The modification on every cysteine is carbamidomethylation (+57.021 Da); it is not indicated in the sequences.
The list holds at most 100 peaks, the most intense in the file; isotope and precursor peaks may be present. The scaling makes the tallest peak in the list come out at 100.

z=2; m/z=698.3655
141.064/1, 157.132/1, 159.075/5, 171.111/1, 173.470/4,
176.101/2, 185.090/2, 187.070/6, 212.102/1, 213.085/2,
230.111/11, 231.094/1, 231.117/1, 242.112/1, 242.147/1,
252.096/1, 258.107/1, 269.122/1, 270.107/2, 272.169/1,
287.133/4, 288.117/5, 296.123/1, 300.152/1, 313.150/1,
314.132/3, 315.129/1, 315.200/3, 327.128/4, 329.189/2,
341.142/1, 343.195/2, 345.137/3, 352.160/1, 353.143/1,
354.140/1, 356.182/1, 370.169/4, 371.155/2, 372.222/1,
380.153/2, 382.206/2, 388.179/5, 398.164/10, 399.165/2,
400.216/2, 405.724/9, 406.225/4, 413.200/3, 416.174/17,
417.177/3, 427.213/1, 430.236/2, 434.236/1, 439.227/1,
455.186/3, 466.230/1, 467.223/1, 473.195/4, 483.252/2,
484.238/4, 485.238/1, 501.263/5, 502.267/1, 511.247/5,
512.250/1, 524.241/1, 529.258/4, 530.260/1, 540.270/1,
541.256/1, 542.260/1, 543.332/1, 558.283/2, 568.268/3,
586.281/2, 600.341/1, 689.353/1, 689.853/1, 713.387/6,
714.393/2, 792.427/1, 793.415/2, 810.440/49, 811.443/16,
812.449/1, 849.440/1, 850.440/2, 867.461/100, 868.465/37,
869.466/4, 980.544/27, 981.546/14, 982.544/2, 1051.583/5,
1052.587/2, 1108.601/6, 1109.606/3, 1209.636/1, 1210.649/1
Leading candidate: GETGAIGPP[Oxidation]GLTGPR
Confidence in the match: very likely, 90%
Close rivals: nothing close
Modifications: oxidation on P9; Chemical formula: C59H98N18O21; Calculated mass: 1394.7154 Da; Error: +0.8 ppm; Intensity explained: 85%; Measured neutral mass: 1394.716 Da
Annotated peaks:
ion	m/z
a2	159.075
internal IG	171.111
b2	187.070
internal TGA-H2O	212.102
internal ET-H2O	213.085
internal TGA	230.111
internal ET	231.094
internal TGA M+1	231.117
internal GAI	242.147
b3-H2O	270.107
y2	272.169
b3	288.117
b4-H2O	327.128
y3	329.189
internal TGAI	343.195
b4	345.137
a5	388.179
b5-H2O	398.164
b5-H2O M+1	399.165
y8^2+	405.724
y8^2+ M+1	406.225
b5	416.174
b5 M+1	417.177
y4	430.236
y9^2+	434.236
a6	501.263
a6 M+1	502.267
b6-H2O	511.247
b6-H2O M+1	512.250
b6	529.258
b6 M+1	530.260
a7	558.283
b7-H2O	568.268
b7	586.281
y6	600.341
p-H2O^2+	689.353
p-H2O^2+ M+1	689.853
y7	713.387
y7 M+1	714.393
y8-H2O	792.427
y8-NH3	793.415
y8	810.440
y8 M+1	811.443
y8 M+2	812.449
y9-NH3	850.440
y9	867.461
y9 M+1	868.465
y9 M+2	869.466
y10	980.544
y10 M+1	981.546
y10 M+2	982.544
y11	1051.583
y11 M+1	1052.587
y12	1108.601
y12 M+1	1109.606

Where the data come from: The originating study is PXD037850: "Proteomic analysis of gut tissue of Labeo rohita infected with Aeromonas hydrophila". The specimen is from Labeo rohita. SDS lysis, FASP trypsin digestion, C18 tip cleanup; 1 ug peptides on Easy-nLC 1200 with Orbitrap Fusion, 120 min gradient, DDA, label-free quantification. The proteins had been digested by trypsin. The peptide ions were fragmented by HCD; the mass spectrometer was Orbitrap Fusion.